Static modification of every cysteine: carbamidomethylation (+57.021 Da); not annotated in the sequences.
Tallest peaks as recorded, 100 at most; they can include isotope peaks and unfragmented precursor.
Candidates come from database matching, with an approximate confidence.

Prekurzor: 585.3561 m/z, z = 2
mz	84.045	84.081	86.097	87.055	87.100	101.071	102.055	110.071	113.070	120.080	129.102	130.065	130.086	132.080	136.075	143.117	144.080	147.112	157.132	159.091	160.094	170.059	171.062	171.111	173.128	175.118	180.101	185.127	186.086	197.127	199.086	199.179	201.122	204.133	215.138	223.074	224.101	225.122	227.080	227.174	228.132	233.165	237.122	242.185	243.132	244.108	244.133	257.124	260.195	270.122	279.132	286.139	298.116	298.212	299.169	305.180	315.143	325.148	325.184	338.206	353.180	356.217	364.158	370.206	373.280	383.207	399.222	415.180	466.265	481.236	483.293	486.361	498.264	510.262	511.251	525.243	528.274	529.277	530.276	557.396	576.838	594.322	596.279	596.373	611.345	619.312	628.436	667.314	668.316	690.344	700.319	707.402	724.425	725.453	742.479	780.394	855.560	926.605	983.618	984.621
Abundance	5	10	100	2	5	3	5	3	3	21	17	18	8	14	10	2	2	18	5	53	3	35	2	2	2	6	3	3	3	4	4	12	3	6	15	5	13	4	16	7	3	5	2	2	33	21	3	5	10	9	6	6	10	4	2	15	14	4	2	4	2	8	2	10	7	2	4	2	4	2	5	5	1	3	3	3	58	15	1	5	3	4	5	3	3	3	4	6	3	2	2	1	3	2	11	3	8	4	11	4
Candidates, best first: {"WGALNAALLLK": "very strong"}
Modified residues: none | Calculated monoisotopic mass: 1168.6968 Da | Precursor error: +0.7 ppm | Matched intensity: 44% | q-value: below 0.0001 | Protein: Peptidase M41 domain-containing protein (PTTT1_LOCUS34997, A0A8J9X4H5) | Organism: Phaeodactylum tricornutum
Fragment annotation: imm K-17 (84.081), imm L/I (86.097), imm N (87.055), imm L/I 13C (87.100), y1-18 (129.102), y1-17 (130.086), y1 (147.112), imm W (159.091), imm W 13C (160.094), y2-18 (242.185), b2 (244.108), internal NAA (257.124), y2 (260.195), internal ALL (298.212), internal ALN (299.169), b3 (315.143), internal ALNA (370.206), y3 (373.280), y4 (486.361), b5-17 (525.243), y5 (557.396), precursor-17^2 (576.838), b6-17 (596.279), y6 (628.436), b7-17 (667.314), b7-17 13C (668.316), y7-17 (725.453), y7 (742.479), b8-17 (780.394), y8 (855.560), y9 (926.605), y10 (983.618), y10 13C (984.621)

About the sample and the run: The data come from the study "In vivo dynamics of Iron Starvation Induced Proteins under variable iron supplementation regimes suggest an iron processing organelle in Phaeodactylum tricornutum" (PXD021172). Taxonomy: Phaeodactylum tricornutum. Recorded for this sample: material: cells. The proteins had been digested by trypsin. MS instrument: Q Exactive Plus.